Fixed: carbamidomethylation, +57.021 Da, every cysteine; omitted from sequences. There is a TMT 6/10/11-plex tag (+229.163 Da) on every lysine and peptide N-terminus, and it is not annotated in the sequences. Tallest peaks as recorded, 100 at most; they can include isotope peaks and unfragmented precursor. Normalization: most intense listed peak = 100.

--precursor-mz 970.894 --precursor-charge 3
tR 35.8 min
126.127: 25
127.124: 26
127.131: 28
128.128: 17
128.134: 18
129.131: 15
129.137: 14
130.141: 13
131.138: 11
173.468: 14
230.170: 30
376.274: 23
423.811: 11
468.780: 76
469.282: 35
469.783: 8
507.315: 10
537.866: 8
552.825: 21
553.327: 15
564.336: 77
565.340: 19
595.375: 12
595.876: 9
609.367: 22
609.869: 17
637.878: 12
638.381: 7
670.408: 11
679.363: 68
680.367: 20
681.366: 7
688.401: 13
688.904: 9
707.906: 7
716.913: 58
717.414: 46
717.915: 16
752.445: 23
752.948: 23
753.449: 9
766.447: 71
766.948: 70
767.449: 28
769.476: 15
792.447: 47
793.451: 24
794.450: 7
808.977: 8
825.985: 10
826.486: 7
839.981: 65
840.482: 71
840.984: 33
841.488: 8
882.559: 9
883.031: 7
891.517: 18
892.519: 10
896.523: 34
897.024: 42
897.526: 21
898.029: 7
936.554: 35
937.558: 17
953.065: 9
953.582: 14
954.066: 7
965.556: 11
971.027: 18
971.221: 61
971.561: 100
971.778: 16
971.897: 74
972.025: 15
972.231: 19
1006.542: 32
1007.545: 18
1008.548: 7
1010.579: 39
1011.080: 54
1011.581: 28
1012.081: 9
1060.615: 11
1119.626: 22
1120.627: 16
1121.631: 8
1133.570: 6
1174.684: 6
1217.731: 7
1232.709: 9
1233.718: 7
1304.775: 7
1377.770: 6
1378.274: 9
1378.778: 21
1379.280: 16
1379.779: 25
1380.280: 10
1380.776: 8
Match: SFKDPAIGTGVFLLDVLN(deam)GMK, 0.99
Monoisotopic mass: 2909.6545 Da
Share of listed intensity explained: 72%
Bonds covered: 16 of 20
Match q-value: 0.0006
Neutral mass: 2909.660 Da
Order not shown by the fragments: S1-D4, P5-A6
Peak identities: y1 = 376.274, y2 = 507.315, y3 = 564.336, y4 = 679.363, y5 = 792.447, y6 = 891.517, y7 = 1006.542, y8 = 1119.626, y9 = 1232.709, b4 = 936.554, b4++ = 468.780, b6++ = 552.825, b7 = 1217.731, b7++ = 609.367, b8++ = 637.878, b9++ = 688.401, b10++ = 716.913, b11++ = 766.447, b12++ = 839.981, b13++ = 896.523, b14++ = 953.065, b15++ = 1010.579, b10-H2O++ = 707.906, int FKDP = 717.414, whole tag = 230.170, reporter = 126.127, reporter = 127.124, reporter = 127.131, reporter = 128.128, reporter = 128.134, reporter = 129.131, reporter = 129.137, reporter = 130.141, reporter = 131.138, b4++ isotope = 469.282, b4++ 2nd isotope = 469.783, b6++ isotope = 553.327, y3 isotope = 565.340, b7++ isotope = 609.869, b8++ isotope = 638.381, y4 isotope = 680.367, y4 2nd isotope = 681.366, b9++ isotope = 688.904, b11++ isotope = 766.948, b11++ 2nd isotope = 767.449, y5 isotope = 793.451, y5 2nd isotope = 794.450, b12++ isotope = 840.482, b12++ 2nd isotope = 840.984, b12++ 3rd isotope = 841.488, y6 isotope = 892.519, b13++ isotope = 897.024, b13++ 2nd isotope = 897.526, b13++ 3rd isotope = 898.029, b4 isotope = 937.558, y7 isotope = 1007.545, y7 2nd isotope = 1008.548, b15++ isotope = 1011.080, b15++ 2nd isotope = 1011.581, b15++ 3rd isotope = 1012.081, y8 isotope = 1120.627, y8 2nd isotope = 1121.631, y9 isotope = 1233.718

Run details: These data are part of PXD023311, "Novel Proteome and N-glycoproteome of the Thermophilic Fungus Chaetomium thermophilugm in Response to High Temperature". In terms of species, the sample is from Thermochaetoides thermophila. The sample: strain: CGMCC 3.17990; material: mycelium; medium: CCM medium; time: 3 days growth; temperature: 30, 50 and 55 °C mixed in one TMT set; fraction: 17. Enzyme: trypsin. The instrument was Q Exactive Plus, and the fragmentation method was HCD.